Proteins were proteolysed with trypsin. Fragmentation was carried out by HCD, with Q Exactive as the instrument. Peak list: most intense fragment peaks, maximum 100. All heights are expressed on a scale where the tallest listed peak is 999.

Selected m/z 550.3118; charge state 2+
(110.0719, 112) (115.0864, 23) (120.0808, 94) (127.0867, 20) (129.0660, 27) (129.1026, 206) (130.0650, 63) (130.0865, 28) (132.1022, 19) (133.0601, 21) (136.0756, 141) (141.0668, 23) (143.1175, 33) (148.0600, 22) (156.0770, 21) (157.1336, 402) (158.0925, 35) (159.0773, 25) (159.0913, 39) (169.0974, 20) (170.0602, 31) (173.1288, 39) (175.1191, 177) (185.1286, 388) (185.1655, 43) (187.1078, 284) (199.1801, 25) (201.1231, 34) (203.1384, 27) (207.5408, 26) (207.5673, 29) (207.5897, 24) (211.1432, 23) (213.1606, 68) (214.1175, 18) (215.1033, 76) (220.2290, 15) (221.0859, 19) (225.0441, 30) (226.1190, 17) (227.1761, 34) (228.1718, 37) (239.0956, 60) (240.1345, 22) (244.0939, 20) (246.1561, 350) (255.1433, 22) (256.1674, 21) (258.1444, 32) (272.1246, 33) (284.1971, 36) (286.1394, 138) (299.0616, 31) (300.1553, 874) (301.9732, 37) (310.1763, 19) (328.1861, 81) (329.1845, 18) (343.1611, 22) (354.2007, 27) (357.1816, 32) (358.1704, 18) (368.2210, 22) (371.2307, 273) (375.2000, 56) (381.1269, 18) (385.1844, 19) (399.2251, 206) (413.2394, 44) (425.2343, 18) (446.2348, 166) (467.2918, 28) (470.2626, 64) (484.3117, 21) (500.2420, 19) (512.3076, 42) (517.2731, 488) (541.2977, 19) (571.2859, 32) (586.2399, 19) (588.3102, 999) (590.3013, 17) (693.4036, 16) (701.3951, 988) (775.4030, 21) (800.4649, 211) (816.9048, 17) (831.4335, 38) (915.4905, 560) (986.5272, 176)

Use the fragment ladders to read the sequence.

A precursor at m/z 550.3118 with charge 2+ means a neutral mass of 1098.609 Da.

The y series goes from the C-terminus, and its starting value is water plus a proton (19.018):
y1 175.1191: +156.1013 = R
y2 246.1561: +71.0370 = A
y3 375.2000: +129.0439 = E
y4 446.2348: +71.0348 = A
y5 517.2731: +71.0383 = A
y6 588.3102: +71.0371 = A
y7 701.3951: +113.0849 = L/I
y8 800.4649: +99.0698 = V
y9 915.4905: +115.0256 = D
y10 986.5272: +71.0367 = A
Whole peptide (MH+) minus the last y ion: 113.09 = L/I

b series from the N-terminal end, starting value H+ (1.007):
b2 185.1286: +184.1213 = a mass that would fit A + L/I
b3 300.1553: +115.0267 = D
b4 399.2251: +99.0698 = V
b5 512.3076: +113.0825 = L/I

So the match is LADVLAAAEAR, and its mass works out to 1098.603 Da. Caveat: nothing in these steps tells L from I.

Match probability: 99%
What each peak is:
588.3102 y6
701.3951 y7
300.1553 b3
915.4905 y9
517.2731 y5
157.1336 a2
185.1286 b2
246.1561 y2
187.1078 int(DV-CO)
371.2307 a4
800.4649 y8
399.2251 b4
175.1191 y1
986.5272 y10
446.2348 y4
286.1394 int(ADV)
328.1861 int(DVL)
215.1033 int(DV)
213.1606 int(VL)
375.2000 y3
185.1655 int(VL-CO)
512.3076 b5
284.1971 int(VLA)
158.0925 y1-NH3
272.1246 int(AAE)
571.2859 y6-NH3
343.1611 int(AAAE)
256.1674 int(LAA)
484.3117 a5
500.2420 y5-NH3
358.1704 y3-NH3
214.1175 int(AAA)